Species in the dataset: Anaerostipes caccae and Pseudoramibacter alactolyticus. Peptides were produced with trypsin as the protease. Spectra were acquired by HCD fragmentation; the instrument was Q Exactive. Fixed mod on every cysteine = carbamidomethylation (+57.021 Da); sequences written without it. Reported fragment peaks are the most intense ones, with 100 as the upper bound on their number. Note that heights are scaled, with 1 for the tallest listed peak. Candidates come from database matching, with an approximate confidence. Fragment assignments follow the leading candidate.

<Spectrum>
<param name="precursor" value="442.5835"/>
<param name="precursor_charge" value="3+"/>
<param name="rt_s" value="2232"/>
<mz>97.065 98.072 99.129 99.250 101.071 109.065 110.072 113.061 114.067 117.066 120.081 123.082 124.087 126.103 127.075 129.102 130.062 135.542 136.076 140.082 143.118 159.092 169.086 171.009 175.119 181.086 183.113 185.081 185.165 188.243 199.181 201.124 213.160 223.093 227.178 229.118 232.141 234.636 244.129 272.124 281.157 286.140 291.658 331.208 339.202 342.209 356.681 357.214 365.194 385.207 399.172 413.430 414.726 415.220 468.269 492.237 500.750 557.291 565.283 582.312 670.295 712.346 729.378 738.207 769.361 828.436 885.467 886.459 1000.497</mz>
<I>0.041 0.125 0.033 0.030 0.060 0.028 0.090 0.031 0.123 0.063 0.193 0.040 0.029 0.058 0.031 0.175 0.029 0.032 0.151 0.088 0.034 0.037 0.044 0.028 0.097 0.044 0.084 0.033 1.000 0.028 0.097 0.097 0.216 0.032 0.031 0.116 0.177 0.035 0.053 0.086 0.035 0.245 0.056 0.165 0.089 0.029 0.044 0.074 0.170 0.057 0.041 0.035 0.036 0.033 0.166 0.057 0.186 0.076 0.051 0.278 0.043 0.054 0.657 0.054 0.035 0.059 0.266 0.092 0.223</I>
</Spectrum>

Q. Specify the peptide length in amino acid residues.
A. A total of 12 residues.

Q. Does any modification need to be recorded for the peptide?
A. No, there is none to report.

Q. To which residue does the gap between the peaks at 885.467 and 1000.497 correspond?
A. Gap 115.030: aspartate (D), residue mass 115.027.

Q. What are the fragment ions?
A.
ion	m/z
y1	175.119
y2	232.141
y3	331.208
y4	468.269
y4²⁺	234.636
y5	582.312
y5²⁺	291.658
y6	729.378
y6²⁺	365.194
y7	828.436
y7²⁺	414.726
y8	885.467
y9	1000.497
y9²⁺	500.750
y10²⁺	557.291
b2	213.160
y5-NH3	565.283
y6-NH3	712.346
y6-NH3²⁺	356.681
y9-NH3²⁺	492.237
a2	185.165
internal LD-CO	201.124
internal LD	229.118
internal DGV	272.124
internal LDG	286.140
internal LDGV	385.207
imm H	110.072
imm F	120.081

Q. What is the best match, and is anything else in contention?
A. VILDGVFNHVGR
Estimated probability: 99%
Close rivals: none

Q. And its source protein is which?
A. Alpha amylase, catalytic domain protein (ANACAC_00945, B0MC02, Anaerostipes caccae), residues 92 to 103.